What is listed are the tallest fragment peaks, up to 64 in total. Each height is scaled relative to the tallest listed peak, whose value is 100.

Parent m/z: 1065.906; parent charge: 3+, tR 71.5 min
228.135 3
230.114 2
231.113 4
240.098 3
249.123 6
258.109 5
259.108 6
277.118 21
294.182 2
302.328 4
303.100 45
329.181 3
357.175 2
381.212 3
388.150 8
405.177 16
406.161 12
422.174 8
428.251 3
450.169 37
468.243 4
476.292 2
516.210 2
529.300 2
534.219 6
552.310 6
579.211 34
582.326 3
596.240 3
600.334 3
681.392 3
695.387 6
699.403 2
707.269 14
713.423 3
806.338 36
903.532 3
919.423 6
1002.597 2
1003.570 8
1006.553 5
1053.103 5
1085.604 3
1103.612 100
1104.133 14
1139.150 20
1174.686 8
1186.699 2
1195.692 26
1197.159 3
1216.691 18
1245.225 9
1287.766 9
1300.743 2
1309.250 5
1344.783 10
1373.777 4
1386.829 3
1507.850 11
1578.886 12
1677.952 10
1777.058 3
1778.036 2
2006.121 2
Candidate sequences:
1. [Acetyl]-MEFEQVLATVTQVVAYKLPPTLNLSSFK - 99%
Modified residues: acetylation on the N-terminus; Molecular formula: C148H235N33O43S; Theoretical neutral mass: 3194.6937 Da; Intensity explained: 87%; Bonds covered: 18 of 27; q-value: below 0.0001; Taxon: Giardia duodenalis
Ion assignments:
228.135 3 internal QV
230.114 2 internal TQ
231.113 4 ?
240.098 3 internal EQ-H2O
249.123 6 internal EF-CO
258.109 5 internal EQ
259.108 6 internal EF-H2O
277.118 21 internal EF
294.182 2 y2+
302.328 4 ?
303.100 45 b2+
329.181 3 internal VTQ
357.175 2 internal EQV
381.212 3 y3+
388.150 8 internal EFE-H2O
405.177 16 internal FEQ
406.161 12 internal EFE
422.174 8 a3+
428.251 3 internal VTQV
450.169 37 b3+
468.243 4 y4+
476.292 2 ?
516.210 2 ?
529.300 2 ?
534.219 6 internal EFEQ
552.310 6 y10++
579.211 34 b4+
582.326 3 ?
596.240 3 ?
600.334 3 y11-NH3++
681.392 3 ?
695.387 6 ?
699.403 2 ?
707.269 14 b5+
713.423 3 ?
806.338 36 b6+
903.532 3 ?
919.423 6 b7+
1002.597 2 ?
1003.570 8 y18++
1006.553 5 y9+
1053.103 5 y19++
1085.604 3 y10-H2O+
1103.612 100 y10+
1104.133 14 ?
1139.150 20 y21++
1174.686 8 ?
1186.699 2 ?
1195.692 26 y22++
1197.159 3 ?
1216.691 18 y11+
1245.225 9 y23++
1287.766 9 ?
1300.743 2 y24-NH3++
1309.250 5 y24++
1344.783 10 y12+
1373.777 4 y25++
1386.829 3 ?
1507.850 11 y13+
1578.886 12 y14+
1677.952 10 y15+
1777.058 3 ?
1778.036 2 ?
2006.121 2 y18+

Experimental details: Species: Giardia duodenalis assemblage B. Sample details: strain: WBC6; material: trophozoites; genotype: wild type (untransfected); medium: modified TYI-S-33. Protease for the digest: trypsin. The mass spectrometer used was Q Exactive HF, with HCD as the fragmentation method.